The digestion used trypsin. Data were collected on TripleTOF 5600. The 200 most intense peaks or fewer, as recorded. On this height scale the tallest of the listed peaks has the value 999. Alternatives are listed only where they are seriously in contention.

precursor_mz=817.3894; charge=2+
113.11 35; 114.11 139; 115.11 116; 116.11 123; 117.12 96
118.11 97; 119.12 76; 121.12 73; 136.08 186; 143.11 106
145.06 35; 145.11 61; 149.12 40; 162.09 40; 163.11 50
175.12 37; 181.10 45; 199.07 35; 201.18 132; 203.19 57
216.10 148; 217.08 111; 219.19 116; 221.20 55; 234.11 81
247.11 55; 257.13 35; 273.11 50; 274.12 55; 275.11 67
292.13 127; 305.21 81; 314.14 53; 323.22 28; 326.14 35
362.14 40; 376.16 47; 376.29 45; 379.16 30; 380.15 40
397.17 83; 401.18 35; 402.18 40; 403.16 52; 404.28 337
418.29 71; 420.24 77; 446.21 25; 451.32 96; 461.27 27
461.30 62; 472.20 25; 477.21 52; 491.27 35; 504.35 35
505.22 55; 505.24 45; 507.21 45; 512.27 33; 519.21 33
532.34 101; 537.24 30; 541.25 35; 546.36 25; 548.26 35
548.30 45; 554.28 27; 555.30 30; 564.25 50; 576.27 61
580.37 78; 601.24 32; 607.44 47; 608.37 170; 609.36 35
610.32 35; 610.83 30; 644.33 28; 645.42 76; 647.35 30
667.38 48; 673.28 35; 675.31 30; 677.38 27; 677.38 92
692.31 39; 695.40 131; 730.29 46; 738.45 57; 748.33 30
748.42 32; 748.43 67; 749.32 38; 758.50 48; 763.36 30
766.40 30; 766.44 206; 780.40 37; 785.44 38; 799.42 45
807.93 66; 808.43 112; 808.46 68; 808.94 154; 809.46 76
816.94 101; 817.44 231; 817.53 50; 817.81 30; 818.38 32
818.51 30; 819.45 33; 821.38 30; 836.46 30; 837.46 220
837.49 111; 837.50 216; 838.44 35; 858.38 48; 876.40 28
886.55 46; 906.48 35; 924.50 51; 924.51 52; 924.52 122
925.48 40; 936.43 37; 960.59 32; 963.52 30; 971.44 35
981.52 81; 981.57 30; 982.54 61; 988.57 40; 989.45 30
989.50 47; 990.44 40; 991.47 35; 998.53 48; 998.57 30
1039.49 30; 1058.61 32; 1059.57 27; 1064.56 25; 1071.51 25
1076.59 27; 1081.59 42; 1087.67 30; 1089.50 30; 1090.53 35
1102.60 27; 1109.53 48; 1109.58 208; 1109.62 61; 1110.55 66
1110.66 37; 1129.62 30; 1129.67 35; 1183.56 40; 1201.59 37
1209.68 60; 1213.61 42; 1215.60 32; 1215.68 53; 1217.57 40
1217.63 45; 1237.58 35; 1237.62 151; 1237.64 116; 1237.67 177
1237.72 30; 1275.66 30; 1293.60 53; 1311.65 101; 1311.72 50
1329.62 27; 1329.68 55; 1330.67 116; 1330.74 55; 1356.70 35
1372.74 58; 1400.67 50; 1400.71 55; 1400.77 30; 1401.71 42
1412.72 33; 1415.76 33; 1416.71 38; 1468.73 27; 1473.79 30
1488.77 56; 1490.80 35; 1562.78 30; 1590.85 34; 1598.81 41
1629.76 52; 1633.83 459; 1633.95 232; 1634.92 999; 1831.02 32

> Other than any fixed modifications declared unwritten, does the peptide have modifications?
Reportable modification: yes; an iTRAQ 8-plex tag on the N-terminus.

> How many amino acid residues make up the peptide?
It has 13 residues.

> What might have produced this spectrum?
(+304.21)-VGFSAASGQQYQS (confidence 99%)

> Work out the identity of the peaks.
mz,ion
113.11,reporter
114.11,reporter
115.11,reporter
116.11,reporter
117.12,reporter
118.11,reporter
119.12,reporter
121.12,reporter
136.08,immonium Y
216.10,y(2)-18
217.08,y(2)-17
234.11,y(2)
273.11,internal SGQ
274.12,internal GFS-18
292.13,internal GFS
305.21,whole tag
314.14,internal GQQ
376.29,a(1)
379.16,y(3)-18
380.15,y(3)-17
397.17,y(3)
404.28,b(1)
461.30,b(2)
477.21,internal GQQY
507.21,y(4)-18
580.37,a(3)
608.37,b(3)
677.38,b(4)-18
692.31,y(6)-18
695.40,b(4)
738.45,a(5)
748.43,b(5)-18
766.44,b(5)
819.45,b(6)-18
837.49,b(6)
906.48,b(7)-18
924.51,b(7)
963.52,b(8)-18
981.52,b(8)
1081.59,a(9)
1109.58,b(9)
1237.64,b(10)
1400.71,b(11)
1401.71,b(11) isotope

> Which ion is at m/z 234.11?
That peak, m/z 234.11, is y(2): the last 2 residues (QS), charge 1+.